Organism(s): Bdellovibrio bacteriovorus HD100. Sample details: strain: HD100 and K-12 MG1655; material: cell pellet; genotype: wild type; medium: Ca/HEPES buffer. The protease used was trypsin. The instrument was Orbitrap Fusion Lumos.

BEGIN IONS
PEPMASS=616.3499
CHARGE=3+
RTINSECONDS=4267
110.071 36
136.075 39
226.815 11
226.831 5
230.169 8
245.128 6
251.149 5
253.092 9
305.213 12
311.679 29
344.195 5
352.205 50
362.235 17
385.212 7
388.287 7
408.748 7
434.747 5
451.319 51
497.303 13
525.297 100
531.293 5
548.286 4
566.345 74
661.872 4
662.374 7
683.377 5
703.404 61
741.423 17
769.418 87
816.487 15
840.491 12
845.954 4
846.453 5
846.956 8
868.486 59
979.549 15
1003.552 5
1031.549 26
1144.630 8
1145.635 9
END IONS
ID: (+304.21)-GYPFVYLHDK(+304.21) - confident, 99%
Elemental formula: C77[13C]14H133N15[15N]4O21
Error: +0.2 ppm
Residues whose order the peaks leave open: P3-F4
Peak annotations:
ion	m/z
b2	525.297
b4	769.418
y2	566.345
y3	703.404
b5	868.486
y1	451.319
y3^2	352.205
Imm-Y	136.075
Imm-H	110.071
b6	1031.549
a4	741.423
b1	362.235
y4	816.487
y5	979.549
a2	497.303
a5	840.491
intact tag	305.213
b7 iso1	1145.635
internal-HD	253.092
b7	1144.630
y4^2	408.748
internal-PF	245.128
internal-LH	251.149
a6	1003.552
internal-PFV	344.195
y8^2	661.872